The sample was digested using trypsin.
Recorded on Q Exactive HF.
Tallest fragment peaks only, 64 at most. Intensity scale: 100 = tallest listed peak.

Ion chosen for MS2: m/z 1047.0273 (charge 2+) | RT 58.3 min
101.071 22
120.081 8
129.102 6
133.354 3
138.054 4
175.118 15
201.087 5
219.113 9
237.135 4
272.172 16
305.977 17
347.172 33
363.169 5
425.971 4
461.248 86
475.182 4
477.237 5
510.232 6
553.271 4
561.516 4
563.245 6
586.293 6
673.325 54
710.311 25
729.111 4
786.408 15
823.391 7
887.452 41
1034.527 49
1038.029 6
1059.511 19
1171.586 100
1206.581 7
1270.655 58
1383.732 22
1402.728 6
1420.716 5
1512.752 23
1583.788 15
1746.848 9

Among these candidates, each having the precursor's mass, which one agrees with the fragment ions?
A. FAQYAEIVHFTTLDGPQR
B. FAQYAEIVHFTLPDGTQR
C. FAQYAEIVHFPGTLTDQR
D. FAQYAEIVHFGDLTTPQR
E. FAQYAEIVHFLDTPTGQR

The answer is B. The b and y ions that match come to 18 for A, 21 for B, 17 for C, 17 for D and 18 for E.

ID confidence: 99%
Fragment annotation: 1171.586 [y10] | 461.248 [y4] | 1270.655 [y11] | 673.325 [y6] | 1034.527 [y9] | 887.452 [y8] | 347.172 [b3] | 710.311 [b6] | 1512.752 [y13] | 1383.732 [y12] | 101.071 [imm(Q)] | 1059.511 [b9] | 175.118 [y1] | 1583.788 [y14] | 786.408 [y7] | 219.113 [b2] | 1746.848 [y15] | 120.081 [imm(F)] | 1206.581 [b10] | 823.391 [b7] | 586.293 [y10 2+] | 510.232 [b4] | 1038.029 [precursor-H2O 2+] | 1402.728 [b12-H2O] | 1420.716 [b12] | 201.087 [internal AE] | 237.135 [internal VH]